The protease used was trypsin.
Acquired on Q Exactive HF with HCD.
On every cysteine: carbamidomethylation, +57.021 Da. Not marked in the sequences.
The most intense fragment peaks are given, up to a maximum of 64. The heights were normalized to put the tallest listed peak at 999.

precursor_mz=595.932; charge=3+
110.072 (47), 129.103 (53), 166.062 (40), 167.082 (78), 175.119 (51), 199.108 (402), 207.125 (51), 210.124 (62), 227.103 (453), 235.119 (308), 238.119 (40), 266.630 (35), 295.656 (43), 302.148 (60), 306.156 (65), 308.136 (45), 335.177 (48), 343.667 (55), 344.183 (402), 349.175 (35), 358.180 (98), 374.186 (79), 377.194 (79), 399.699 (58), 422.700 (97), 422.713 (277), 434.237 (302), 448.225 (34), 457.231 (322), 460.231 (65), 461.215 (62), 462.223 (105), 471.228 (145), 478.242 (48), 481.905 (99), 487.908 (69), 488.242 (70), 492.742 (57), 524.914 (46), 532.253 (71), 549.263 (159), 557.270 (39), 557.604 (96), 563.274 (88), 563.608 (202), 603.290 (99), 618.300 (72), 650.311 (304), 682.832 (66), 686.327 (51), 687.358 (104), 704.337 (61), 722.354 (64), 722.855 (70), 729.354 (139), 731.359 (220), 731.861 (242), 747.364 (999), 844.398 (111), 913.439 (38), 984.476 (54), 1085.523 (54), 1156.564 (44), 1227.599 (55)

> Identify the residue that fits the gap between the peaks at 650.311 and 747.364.
They sit 97.053 apart, and that matches proline (P) (residue mass 97.053).

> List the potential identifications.
PEPHAATAS(ph)PPTDGTTR 99%

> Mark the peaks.
747.36 -> y7+, 227.10 -> b2+, 199.11 -> a2+, 235.12 -> PH internal, 650.31 -> y6+, 434.24 -> y4+, 422.71 -> y8++, 731.86 -> y15-H3PO4++ 13C, 731.36 -> y15-H3PO4++, 549.26 -> y5+, 471.23 -> b10-H3PO4++, 729.35 -> y7-H2O+, 844.40 -> b9-H3PO4+, 603.29 -> b6+, 422.70 -> b9-H3PO4++, 563.27 -> prec-H3PO4+++, 377.19 -> PHAA internal, 374.19 -> y7++, 532.25 -> b5+, 682.83 -> y14-H3PO4++, 306.16 -> PHA internal, 461.22 -> b4+, 704.34 -> b7+, 302.15 -> b6++, 492.74 -> y10-H3PO4++, 343.67 -> b7-H2O++, 1227.60 -> y13-H3PO4+, 1085.52 -> y11-H3PO4+, 984.48 -> y10-H3PO4+, 686.33 -> b7-H2O+, 175.12 -> y1+, 207.13 -> PH-CO internal, 478.24 -> PHAAT internal, 110.07 -> imm(H), 1156.56 -> y12-H3PO4+, 913.44 -> y9-H3PO4+, 266.63 -> b5++

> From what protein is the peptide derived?
Microtubule-associated protein 1A (MAP1A, P78559), residues 1256 to 1272.

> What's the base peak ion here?
Assignment for m/z 747.364: y7+, i.e. the last 7 residues (PTDGTTR), charge 1+.